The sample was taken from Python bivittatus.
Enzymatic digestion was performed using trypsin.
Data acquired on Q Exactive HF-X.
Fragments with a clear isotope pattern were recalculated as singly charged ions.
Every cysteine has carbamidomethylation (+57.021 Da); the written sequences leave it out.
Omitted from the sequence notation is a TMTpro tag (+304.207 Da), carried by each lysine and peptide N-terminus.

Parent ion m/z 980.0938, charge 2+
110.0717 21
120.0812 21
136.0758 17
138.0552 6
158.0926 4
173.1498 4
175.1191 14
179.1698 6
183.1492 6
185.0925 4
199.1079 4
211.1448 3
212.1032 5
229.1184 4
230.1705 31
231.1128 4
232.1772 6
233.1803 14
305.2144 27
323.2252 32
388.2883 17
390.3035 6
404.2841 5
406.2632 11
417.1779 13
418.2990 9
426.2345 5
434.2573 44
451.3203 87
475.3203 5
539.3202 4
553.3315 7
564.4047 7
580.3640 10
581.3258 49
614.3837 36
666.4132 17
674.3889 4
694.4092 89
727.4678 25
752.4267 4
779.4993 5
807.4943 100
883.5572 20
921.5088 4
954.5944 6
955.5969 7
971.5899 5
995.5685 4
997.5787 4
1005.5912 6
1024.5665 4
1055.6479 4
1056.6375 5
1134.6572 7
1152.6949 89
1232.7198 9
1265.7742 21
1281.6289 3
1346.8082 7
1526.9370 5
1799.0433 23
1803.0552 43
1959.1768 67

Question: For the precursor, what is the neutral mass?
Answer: 1958.173 Da, the result of (m/z minus 1.00728) times 2.

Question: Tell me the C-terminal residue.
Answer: K = lysine.

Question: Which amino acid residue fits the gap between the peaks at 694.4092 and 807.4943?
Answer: A residue mass of 113.0841, that of leucine or isoleucine (L/I), matches the observed gap of 113.0851.

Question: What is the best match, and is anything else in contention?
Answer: EFILPTAGVLYK
Certainty: very high

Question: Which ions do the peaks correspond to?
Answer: 807.4943 -> b4; 1152.6949 -> y8; 694.4092 -> b3; 451.3203 -> y1; 1959.1768 -> parent; 581.3258 -> b2; 434.2573 -> b1; 614.3837 -> y2; 305.2144 -> whole tag; 727.4678 -> y3; 120.0812 -> imm F; 1265.7742 -> y9; 883.5572 -> y5; 666.4132 -> a3; 136.0758 -> imm Y; 406.2632 -> a1; 1232.7198 -> b9; 553.3315 -> a2; 955.5969 -> y6 iso1; 1005.5912 -> b6; 954.5944 -> y6; 183.1492 -> internal LP-CO; 971.5899 -> parent-NH3++; 426.2345 -> internal PTAGV; 779.4993 -> a4; 539.3202 -> internal PTAGVL; 199.1079 -> internal PT; 1055.6479 -> y7; 211.1448 -> internal LP